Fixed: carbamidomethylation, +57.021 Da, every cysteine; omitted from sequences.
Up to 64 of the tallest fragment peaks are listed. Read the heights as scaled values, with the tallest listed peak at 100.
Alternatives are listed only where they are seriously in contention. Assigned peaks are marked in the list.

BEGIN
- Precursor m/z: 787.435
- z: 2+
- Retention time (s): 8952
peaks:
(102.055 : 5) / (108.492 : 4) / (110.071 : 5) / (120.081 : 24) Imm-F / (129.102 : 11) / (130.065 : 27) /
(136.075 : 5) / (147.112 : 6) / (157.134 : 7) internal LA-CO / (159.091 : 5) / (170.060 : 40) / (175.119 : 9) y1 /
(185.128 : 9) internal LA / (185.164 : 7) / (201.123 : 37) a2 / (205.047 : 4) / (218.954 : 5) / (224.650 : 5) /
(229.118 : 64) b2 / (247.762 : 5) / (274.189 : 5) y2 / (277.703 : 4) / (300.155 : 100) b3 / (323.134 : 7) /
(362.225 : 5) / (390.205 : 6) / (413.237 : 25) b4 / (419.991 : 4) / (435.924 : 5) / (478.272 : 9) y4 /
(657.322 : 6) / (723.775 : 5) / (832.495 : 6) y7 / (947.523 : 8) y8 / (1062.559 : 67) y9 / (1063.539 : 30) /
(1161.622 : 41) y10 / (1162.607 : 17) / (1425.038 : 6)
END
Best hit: DLALVN[+0.9840]DQLLGFVR - confident
Modified residues: deamidation on N6; Monoisotopic mass: 1572.8512 Da; Intensity explained: 64%; Cleavages seen: 9 of 13; Source protein: Sister chromatid cohesion protein PDS5 homolog A (PDS5A, Q29RF7); Position in protein: 391-404; Residues whose order the peaks leave open: D1-L2, Q8-L10, G11-F12

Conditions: Species sampled: Homo sapiens. Conditions of this sample: strain: primary erythroid progenitor (CFU-E) cells; material: whole cell lysate; clinical group: healthy donor; treatment: unstimulated, growth factor deprived; method: label-free LC-MS/MS, Q Exactive. Digest: trypsin. How were the ions fragmented? By HCD.